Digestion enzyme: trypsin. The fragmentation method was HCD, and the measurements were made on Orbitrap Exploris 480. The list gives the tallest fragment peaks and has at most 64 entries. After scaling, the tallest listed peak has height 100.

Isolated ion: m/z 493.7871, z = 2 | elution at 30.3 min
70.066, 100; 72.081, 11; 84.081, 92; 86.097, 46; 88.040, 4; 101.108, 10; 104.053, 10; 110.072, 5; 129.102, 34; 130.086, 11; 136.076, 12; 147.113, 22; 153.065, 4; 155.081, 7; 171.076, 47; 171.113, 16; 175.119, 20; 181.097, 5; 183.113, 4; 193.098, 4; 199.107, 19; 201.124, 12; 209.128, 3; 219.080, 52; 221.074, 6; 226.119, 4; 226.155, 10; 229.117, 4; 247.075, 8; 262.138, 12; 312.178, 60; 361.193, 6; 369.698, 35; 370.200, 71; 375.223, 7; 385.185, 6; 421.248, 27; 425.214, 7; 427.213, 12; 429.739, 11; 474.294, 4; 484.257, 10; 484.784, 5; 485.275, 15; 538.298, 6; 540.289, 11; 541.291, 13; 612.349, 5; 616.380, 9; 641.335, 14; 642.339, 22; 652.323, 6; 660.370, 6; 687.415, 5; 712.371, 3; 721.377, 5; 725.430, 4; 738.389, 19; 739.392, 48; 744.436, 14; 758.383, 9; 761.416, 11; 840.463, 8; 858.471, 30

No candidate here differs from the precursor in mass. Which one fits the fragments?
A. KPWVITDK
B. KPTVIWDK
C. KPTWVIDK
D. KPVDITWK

Answer: C

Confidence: confident, 99%
Assigned peaks:
- 70.07: P immonium
- 72.08: V immonium
- 84.08: K-NH3 immonium
- 86.10: L/I immonium
- 88.04: D immonium
- 101.11: a1
- 129.10: y1-H2O
- 130.09: y1-NH3
- 147.11: y1
- 209.13: b2-NH3
- 226.16: b2
- 262.14: y2
- 375.22: y3
- 385.19: int. PTW
- 429.74: y7++
- 474.29: y4
- 484.26: int. PTWV
- 484.78: precursor-H2O++
- 485.28: precursor-NH3++
- 612.35: b5
- 660.37: y5
- 725.43: b6
- 761.42: y6
- 840.46: b7
- 858.47: y7